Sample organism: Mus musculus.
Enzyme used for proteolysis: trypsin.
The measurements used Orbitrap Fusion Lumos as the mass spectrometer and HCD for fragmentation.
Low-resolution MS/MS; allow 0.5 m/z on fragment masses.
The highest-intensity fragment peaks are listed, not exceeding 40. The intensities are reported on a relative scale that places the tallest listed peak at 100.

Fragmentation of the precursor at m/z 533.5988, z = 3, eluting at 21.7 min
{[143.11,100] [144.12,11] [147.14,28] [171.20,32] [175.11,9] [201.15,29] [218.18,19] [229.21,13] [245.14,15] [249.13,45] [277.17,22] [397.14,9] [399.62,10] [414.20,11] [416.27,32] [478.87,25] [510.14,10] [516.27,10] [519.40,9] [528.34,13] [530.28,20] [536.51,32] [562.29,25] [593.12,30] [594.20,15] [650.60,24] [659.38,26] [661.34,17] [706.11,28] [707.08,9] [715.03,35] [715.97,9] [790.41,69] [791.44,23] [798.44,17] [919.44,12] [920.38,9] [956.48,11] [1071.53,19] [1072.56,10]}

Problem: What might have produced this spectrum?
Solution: AVEDIDGTHVCQLAK
Certainty: firm

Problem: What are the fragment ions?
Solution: [(143.11, "a2"), (147.14, "y1"), (171.20, "b2"), (201.15, "y2-17"), (218.18, "y2"), (397.14, "b4-18"), (399.62, "y7^2"), (478.87, "y9^2"), (519.40, "b10^2"), (528.34, "b5"), (536.51, "y10^2"), (562.29, "y5"), (593.12, "y11^2"), (650.60, "y12^2"), (661.34, "y6"), (715.03, "y13^2"), (798.44, "y7"), (956.48, "y9"), (1071.53, "y10"), (1072.56, "y10 iso1")]

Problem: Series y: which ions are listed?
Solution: y1, y2, y5, y6, y7, y9, y10, y11, y12 and y13.

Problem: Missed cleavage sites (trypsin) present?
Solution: The peptide contains none.

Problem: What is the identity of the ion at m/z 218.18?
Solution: It is y2 at m/z 218.18: the last 2 residues (AK), charge 1+.